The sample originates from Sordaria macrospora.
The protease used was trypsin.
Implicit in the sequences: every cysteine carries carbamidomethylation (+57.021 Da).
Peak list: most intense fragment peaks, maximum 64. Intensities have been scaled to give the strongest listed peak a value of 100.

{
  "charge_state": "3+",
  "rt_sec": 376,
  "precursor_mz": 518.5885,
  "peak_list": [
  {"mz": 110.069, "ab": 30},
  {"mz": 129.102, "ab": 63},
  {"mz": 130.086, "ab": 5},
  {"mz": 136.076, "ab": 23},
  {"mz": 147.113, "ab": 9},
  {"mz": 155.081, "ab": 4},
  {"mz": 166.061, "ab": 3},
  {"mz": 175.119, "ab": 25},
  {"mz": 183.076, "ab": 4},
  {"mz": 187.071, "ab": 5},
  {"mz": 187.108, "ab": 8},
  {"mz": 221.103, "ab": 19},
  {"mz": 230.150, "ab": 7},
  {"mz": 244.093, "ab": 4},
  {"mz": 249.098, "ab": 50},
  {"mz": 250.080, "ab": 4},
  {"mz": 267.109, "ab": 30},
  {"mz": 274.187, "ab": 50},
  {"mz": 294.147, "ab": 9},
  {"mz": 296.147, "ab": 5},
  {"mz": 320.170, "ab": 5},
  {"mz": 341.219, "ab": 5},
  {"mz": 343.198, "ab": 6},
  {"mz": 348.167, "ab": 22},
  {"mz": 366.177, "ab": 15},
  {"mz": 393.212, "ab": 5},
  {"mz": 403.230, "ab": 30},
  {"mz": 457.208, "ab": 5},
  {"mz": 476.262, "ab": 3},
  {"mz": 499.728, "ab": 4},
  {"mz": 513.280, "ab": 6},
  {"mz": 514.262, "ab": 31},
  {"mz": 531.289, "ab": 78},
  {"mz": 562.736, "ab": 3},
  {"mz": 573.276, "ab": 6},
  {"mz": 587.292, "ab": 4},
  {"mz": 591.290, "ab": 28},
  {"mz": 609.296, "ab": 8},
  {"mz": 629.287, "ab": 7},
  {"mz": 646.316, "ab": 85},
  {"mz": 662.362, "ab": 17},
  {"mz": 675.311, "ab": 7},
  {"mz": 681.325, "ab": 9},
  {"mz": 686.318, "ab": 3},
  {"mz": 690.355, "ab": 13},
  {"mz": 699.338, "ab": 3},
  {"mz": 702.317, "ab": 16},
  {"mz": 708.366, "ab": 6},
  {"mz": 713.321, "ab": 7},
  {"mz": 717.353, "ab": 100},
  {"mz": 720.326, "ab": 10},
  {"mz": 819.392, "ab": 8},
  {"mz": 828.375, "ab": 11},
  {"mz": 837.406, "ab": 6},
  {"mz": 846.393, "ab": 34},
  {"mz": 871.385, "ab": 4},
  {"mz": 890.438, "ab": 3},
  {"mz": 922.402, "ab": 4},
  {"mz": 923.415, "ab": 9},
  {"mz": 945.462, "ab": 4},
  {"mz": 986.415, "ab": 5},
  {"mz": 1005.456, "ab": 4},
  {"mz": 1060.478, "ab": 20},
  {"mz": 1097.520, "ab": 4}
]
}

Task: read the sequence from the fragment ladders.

The precursor's neutral mass is 1552.744 Da, given m/z 518.5885 and charge 3+.

y series, reading in from the C-terminus, initial value water plus a proton (19.018):
y1 175.119: +156.101 = R
y2 274.187: +99.068 = V
y3 403.230: +129.043 = E
y4 531.289: +128.059 = Q
y5 646.316: +115.027 = D
y6 717.353: +71.037 = A
y7 846.393: +129.040 = E
y8 945.462: +99.069 = V
y9 1060.478: +115.016 = D
Last y -> MH+ (whole peptide): 493.27 = an unresolved gap

b series from the N-terminal end, starting value H+ (1.007):
b2 267.109: +266.102 = a mass that would fit E + H
b3 366.177: +99.068 = V
b5 609.296: +243.119 = a mass that would fit D + K, or G + W, or R + S
b6 708.366: +99.070 = V
b7 837.406: +129.040 = E

Between the cleavages of b 366.177 and y 1060.478, by the precursor mass: 128.10 = K

The steps fix (266.102 Da)VKDVEADQEVR, where a mass stands for residues that they leave open.

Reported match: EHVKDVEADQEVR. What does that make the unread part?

266.102 Da is EH, whose residues add up to 266.102.
The whole peptide comes to 1552.748 Da, against 1552.744 measured.

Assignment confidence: 99%
Peak labels:
717.353 → y6
646.316 → y5
531.289 → y4
249.098 → b2-H2O
274.187 → y2
846.393 → y7
514.262 → y4-NH3
403.230 → y3
110.069 → imm H
267.109 → b2
591.290 → b5-H2O
175.119 → y1
348.167 → b3-H2O
1060.478 → y9
366.177 → b3
690.355 → b6-H2O
828.375 → y7-H2O
681.325 → b12-H2O++
819.392 → b7-H2O
609.296 → b5
629.287 → y5-NH3
708.366 → b6
343.198 → VKD internal
837.406 → b7
513.280 → y4-H2O
296.147 → b5-H2O++
187.071 → AD internal
945.462 → y8
244.093 → DQ internal
1005.456 → b9-H2O
699.338 → y6-H2O
890.438 → b8-H2O
476.262 → b4-H2O